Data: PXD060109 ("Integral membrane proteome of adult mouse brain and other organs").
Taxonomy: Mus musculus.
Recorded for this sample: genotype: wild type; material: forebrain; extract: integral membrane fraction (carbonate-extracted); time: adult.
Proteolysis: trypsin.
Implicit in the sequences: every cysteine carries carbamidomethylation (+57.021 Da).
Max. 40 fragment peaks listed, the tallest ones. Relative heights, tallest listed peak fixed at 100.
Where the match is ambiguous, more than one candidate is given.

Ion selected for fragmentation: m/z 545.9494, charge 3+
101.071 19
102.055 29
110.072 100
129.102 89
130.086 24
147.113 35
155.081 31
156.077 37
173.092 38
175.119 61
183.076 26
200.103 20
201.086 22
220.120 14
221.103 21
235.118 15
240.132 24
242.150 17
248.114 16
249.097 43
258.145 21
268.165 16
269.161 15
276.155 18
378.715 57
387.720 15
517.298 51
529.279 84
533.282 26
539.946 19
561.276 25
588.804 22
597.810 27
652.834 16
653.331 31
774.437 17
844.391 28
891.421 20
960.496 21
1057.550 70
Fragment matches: {"y1 +K": 147.113, "y2 +E": 276.155, "y4 +LQ": 517.298, "y6 +EK": 774.437, "y6^2": 387.720, "y8 +AD": 960.496, "y9 +P": 1057.550, "y9^2": 529.279, "y10^2 +H": 597.810, "b2 +EA": 201.086, "y1-H2O": 129.102, "y1-NH3": 130.086, "y2-H2O": 258.145, "y6-H2O^2": 378.715, "y10-H2O^2": 588.804, "y11-H2O^2": 652.834, "y11-NH3^2": 653.331, "b2-H2O": 183.076, "b5-H2O": 561.276, "b8-H2O": 844.391, "a1": 102.055, "a2": 173.092, "parent-H2O^3": 539.946, "internal HP": 235.118, "internal IQ": 242.150, "imm Q": 101.071, "imm H": 110.072}
Proposed peptides: {"EAIQHPADEKLQEK": "99%"}
Chemical formula: C70H114N20O25; Theoretical neutral mass: 1634.8264 Da; Mass error: -0.0 ppm; Explained intensity: 73%; Cleavages seen: 8 of 13; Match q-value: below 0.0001; Organism: Mus musculus; Precursor neutral mass: 1634.826 Da; Residues whose order the peaks leave open: E1-A2, I3-Q4, A7-D8, E9-K10, L11-Q12